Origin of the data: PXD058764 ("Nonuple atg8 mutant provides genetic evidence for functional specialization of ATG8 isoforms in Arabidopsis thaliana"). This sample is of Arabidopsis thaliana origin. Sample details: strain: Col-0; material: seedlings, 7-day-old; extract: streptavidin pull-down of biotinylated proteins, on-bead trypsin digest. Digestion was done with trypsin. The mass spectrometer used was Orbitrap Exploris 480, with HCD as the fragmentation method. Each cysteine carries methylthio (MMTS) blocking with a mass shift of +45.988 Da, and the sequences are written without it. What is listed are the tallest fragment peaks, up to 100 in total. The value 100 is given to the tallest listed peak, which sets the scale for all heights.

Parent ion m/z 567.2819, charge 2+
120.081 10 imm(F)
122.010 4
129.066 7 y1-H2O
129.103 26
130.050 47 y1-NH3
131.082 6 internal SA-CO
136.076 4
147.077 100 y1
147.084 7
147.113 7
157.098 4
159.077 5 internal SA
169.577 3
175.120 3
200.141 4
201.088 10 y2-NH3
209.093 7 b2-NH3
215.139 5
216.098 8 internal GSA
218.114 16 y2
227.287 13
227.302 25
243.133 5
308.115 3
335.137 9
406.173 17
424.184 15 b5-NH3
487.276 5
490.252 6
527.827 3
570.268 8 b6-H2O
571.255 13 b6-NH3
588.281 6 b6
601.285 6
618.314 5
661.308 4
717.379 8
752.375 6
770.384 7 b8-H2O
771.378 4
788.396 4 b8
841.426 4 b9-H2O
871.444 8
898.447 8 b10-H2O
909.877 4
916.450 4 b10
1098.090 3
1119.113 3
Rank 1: QPGSAFLSAGAQ (good)
Elemental formula: C49H76N14O17; Error: -1.8 ppm; Share of listed intensity explained: 58%; Bonds covered: 4 of 11; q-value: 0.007; From protein: Large ribosomal subunit protein uL16y (RPL10B, Q08770); Position in protein: 210-221; Stretches of unproven order: Q1-F6, L7-S8, A9-G10